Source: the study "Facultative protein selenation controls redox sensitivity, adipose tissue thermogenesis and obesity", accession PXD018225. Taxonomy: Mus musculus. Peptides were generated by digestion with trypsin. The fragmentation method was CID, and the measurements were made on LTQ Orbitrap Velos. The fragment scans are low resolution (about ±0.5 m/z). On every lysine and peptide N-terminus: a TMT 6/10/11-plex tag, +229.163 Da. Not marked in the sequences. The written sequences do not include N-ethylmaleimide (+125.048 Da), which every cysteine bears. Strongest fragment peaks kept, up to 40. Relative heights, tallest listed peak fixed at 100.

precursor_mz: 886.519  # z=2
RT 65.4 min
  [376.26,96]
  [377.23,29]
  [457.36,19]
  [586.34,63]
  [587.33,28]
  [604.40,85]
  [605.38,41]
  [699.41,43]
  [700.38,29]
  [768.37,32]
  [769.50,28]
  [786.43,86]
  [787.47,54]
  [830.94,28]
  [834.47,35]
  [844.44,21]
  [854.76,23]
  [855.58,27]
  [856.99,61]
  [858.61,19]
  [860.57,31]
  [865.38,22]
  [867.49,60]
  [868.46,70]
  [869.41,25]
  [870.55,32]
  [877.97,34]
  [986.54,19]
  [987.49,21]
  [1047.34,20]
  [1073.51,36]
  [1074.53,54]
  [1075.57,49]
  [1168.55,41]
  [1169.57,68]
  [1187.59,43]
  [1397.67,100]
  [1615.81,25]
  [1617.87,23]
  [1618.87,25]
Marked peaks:
- 376.26: y1
- 604.40: y3
- 986.54: y7
- 1073.51: y8
- 457.36: b3
- 586.34: b4
- 699.41: b5
- 786.43: b6
- 1168.55: b10
- 867.49: b7-H2O
- 877.97: p-H2O++
- 377.23: y1 isotope
- 605.38: y3 isotope
- 787.47: b6 isotope
Matches: {"GGLEISVPADLDK": "99%"}
Modifications: only the fixed ones | Formula: C73[13C]8H136N16[15N]2O25 | Explained intensity: 43% | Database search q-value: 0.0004 | From protein: Utrophin (Utrn, E9Q6R7) | Protein's organism: Mus musculus | Measured neutral mass: 1771.023 Da | Residues the ladder does not order: G1-L3, V7-D10, L11-D12